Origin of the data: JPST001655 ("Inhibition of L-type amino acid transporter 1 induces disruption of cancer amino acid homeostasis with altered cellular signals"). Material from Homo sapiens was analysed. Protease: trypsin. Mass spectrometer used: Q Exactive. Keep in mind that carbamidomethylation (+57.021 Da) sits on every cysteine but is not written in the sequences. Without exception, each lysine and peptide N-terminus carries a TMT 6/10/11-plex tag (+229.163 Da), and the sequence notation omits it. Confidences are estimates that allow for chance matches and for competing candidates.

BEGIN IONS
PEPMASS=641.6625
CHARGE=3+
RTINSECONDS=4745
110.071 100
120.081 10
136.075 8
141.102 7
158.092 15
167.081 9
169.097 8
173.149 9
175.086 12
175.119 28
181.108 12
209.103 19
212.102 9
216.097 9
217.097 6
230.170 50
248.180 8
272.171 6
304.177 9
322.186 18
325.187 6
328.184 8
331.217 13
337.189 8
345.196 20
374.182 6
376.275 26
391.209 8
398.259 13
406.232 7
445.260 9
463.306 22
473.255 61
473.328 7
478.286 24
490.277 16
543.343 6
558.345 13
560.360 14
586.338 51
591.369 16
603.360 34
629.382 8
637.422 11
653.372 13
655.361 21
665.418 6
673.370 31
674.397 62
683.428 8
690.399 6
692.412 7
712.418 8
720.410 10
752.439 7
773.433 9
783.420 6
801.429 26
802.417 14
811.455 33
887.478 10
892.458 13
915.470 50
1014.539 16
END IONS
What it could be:
1) DQLSQNVHALVS[Phospho]FR (99%)
Chemical formula: C78[13C]4H133N23[15N]O27P
Monoisotopic mass: 1921.9614 Da
Precursor error: +2.2 ppm
Share of listed intensity explained: 68%
Cleavages seen: 9 of 13
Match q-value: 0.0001
Species: Homo sapiens
Measured neutral mass: 1921.966 Da
Order taken from the database: H8-S12
Peaks accounted for:
mz,ion
175.119,y1
322.186,y2
345.196,b1
473.255,b2
586.338,b3
673.370,b4
801.429,b5
915.470,b6
1014.539,b7
158.092,y1-NH3
304.177,y2-H2O
391.209,y3-H3PO4
490.277,y4-H3PO4
603.360,y5-H3PO4
674.397,y6-H3PO4
811.455,y7-H3PO4
406.232,y7-H3PO4++
655.361,b4-H2O
783.420,b5-H2O
445.260,a2
558.345,a3
773.433,a5
887.478,a6
181.108,internal HA-CO
209.103,internal HA
216.097,internal SQ
110.071,imm(H)
120.081,imm(F)
230.170,intact tag